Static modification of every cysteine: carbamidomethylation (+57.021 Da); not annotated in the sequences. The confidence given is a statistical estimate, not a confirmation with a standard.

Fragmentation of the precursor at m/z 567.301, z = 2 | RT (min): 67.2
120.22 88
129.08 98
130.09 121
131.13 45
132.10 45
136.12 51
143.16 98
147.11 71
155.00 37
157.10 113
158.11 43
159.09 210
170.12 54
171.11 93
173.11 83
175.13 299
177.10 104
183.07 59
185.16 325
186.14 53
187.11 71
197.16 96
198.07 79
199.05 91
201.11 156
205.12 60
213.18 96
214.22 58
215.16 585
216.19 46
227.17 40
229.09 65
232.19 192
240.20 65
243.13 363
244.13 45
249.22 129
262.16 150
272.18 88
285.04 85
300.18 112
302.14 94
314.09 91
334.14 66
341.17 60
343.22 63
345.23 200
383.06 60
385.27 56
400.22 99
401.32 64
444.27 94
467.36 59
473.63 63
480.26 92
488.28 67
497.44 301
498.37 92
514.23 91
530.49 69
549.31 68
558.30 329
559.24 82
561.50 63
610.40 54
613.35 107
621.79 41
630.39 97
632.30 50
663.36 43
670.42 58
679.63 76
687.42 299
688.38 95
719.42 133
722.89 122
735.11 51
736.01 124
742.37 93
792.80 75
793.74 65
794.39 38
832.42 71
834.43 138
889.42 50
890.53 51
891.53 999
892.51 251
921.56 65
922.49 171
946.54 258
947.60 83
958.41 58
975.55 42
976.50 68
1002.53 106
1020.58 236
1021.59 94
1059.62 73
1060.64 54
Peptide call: LEGFENVLGR
Probability correct: 99%
Modifications: none | Chemical formula: C50H80N14O16 | Backbone bonds with an ion: 8 of 9 | Precursor neutral mass: 1132.587 Da | Stretches of unproven order: E5-N6
Assignments:
y1 175.13
y2 232.19
y3 345.23
y4 444.27
y6 687.42
y7 834.43
y8 891.53
y9 1020.58
b2 243.13
b3 300.18
y1-H2O 157.10
y6-NH3 670.42
y9-H2O 1002.53
a2 215.16
a3 272.18
imm(F) 120.22
y6+i 688.38
y8+i 892.51
y9+i 1021.59

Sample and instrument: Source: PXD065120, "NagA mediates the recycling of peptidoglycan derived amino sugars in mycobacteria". The sample comes from Mycolicibacterium smegmatis. Recorded for this sample: material: whole cells; medium: Middlebrook 7H9; time: mid-exponential phase (OD600 0.8); genotype: wild type. Proteolysis was carried out with trypsin. Source instrument: Orbitrap Fusion. Fragments were measured at unit resolution, so match them within 0.5 m/z.